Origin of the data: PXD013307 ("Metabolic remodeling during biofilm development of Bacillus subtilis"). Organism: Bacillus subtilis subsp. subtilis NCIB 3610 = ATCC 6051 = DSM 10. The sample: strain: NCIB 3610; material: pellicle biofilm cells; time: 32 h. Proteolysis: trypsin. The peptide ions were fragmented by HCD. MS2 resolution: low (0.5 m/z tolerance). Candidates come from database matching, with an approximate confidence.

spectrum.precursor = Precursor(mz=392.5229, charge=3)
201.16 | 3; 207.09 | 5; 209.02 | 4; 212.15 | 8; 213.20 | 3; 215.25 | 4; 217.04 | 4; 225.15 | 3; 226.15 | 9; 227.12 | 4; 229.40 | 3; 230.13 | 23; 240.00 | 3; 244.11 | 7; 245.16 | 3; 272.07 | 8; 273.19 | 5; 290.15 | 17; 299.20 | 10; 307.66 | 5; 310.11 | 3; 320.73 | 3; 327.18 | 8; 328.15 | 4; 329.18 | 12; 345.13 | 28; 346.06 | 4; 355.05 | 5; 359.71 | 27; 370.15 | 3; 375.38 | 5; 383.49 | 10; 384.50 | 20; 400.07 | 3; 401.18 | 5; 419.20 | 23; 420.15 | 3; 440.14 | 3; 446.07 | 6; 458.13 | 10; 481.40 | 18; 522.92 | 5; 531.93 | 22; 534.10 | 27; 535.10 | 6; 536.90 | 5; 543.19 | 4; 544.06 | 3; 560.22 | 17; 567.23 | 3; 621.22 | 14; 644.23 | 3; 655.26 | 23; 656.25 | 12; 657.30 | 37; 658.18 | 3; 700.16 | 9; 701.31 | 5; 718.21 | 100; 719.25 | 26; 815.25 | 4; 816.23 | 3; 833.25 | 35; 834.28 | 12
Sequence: LTKDPSDEDR (prob. 99%)
Modifications: none | Elemental formula: C47H78N14O21 | Theoretical neutral mass: 1174.5466 Da | Matched intensity: 50% | Cleavages seen: 8 of 9 | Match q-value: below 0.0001 | Protein match: Flotillin-like protein FloA (floA, P54466) | Position in protein: 320-329 | Species: Bacillus subtilis | Measured neutral mass: 1174.547 Da | Residues whose order the peaks leave open: D9-R10
Fragment matches: 718.21 [y6]; 833.25 [y7]; 534.10 [y4]; 359.71 [y6++]; 719.25 [y6 isotope]; 419.20 [y3]; 531.93 [y9++]; 481.40 [y8++]; 290.15 [y2]; 621.22 [y5]; 834.28 [y7 isotope]; 458.13 [b4]; 272.07 [y2-H2O]; 535.10 [y4 isotope]; 815.25 [y7-H2O]; 440.14 [b4-H2O]; 420.15 [y3 isotope]